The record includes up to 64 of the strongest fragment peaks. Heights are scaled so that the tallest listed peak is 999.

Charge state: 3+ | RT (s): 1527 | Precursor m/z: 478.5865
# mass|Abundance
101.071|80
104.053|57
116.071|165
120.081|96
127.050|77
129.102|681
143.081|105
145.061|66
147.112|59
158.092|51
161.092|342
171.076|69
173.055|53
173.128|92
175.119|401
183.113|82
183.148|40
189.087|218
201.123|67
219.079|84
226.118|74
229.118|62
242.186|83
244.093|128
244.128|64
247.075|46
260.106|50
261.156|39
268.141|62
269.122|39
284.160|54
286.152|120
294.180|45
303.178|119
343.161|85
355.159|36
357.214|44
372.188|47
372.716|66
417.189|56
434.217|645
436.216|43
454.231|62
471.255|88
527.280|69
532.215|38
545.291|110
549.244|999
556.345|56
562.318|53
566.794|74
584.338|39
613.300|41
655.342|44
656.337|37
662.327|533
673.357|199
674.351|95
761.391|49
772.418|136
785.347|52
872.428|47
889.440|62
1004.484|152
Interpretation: TSIKDQVIDMQR (prob. 99%)
Mods: none; Formula: C59H104N18O21S; Theoretical neutral mass: 1432.7344 Da; Matched intensity: 72%; Bonds covered: 10 of 11; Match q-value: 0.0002; Protein: Fibrinogen alpha chain (LOC106578169, A0A1S3N9Y0); Order not fixed by the main ion series: T1-S2
Fragment assignments: 175.119 = y_1+ | 303.178 = y_2+ | 434.217 = y_3+ | 549.244 = y_4+ | 662.327 = y_5+ | 761.391 = y_6+ | 1004.484 = y_8+ | 566.794 = y_9++ | 189.087 = b_2+ | 545.291 = b_5+ | 673.357 = b_6+ | 772.418 = b_7+ | 158.092 = y_1-NH3+ | 286.152 = y_2-NH3+ | 417.189 = y_3-NH3+ | 532.215 = y_4-NH3+ | 872.428 = y_7-NH3+ | 171.076 = b_2-H2O+ | 284.160 = b_3-H2O+ | 527.280 = b_5-H2O+ | 655.342 = b_6-H2O+ | 161.092 = a_2+ | 173.128 = internal SI-CO | 183.113 = internal SI-H2O | 201.123 = internal SI | 219.079 = internal DM-CO | 229.118 = internal ID | 242.186 = internal IK | 244.093 = internal DQ | 244.128 = internal KD | 247.075 = internal DM | 260.106 = internal MQ | 343.161 = internal DQV | 357.214 = internal IKD | 372.188 = internal KDQ | 471.255 = internal KDQV | 101.071 = imm Q | 104.053 = imm M

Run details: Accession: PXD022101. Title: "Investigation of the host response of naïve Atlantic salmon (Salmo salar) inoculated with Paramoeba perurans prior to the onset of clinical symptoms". Origin (species): Salmo salar. Recorded for this sample: material: blood serum. Protease: trypsin. MS2 spectra: HCD, acquired on Q Exactive.